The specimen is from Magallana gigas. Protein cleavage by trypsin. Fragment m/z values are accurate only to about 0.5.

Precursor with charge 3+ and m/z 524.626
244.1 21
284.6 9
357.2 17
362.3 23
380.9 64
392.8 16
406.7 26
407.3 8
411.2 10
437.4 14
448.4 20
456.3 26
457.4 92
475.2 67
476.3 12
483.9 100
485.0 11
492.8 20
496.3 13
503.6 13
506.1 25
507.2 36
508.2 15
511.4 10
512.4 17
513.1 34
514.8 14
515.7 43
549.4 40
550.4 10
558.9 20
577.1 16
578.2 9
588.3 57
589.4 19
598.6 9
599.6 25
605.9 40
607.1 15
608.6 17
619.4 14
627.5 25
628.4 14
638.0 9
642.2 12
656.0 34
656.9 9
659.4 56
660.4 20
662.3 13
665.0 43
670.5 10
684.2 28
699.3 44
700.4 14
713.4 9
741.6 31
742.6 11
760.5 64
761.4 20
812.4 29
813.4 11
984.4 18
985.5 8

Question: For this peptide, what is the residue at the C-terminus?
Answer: Lysine [K].

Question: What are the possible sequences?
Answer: DQLVDQITAILQSK
Certainty: almost certain

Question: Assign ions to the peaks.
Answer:
  244.1 b2
  357.2 b3
  362.3 y3
  380.9 y7²⁺
  406.7 b7²⁺
  437.4 y8²⁺
  448.4 b8-H2O²⁺
  457.4 b8²⁺
  475.2 y4
  476.3 y4+i
  483.9 b9-H2O²⁺
  549.4 b10²⁺
  558.9 y10²⁺
  588.3 y5
  589.4 y5+i
  605.9 b11²⁺
  608.6 y11²⁺
  659.4 y6
  660.4 y6+i
  665.0 y12²⁺
  699.3 b6
  700.4 b6+i
  713.4 b13²⁺
  760.5 y7
  761.4 y7+i
  812.4 b7
  813.4 b7+i
  984.4 b9
  985.5 b9+i

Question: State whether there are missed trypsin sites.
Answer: Zero.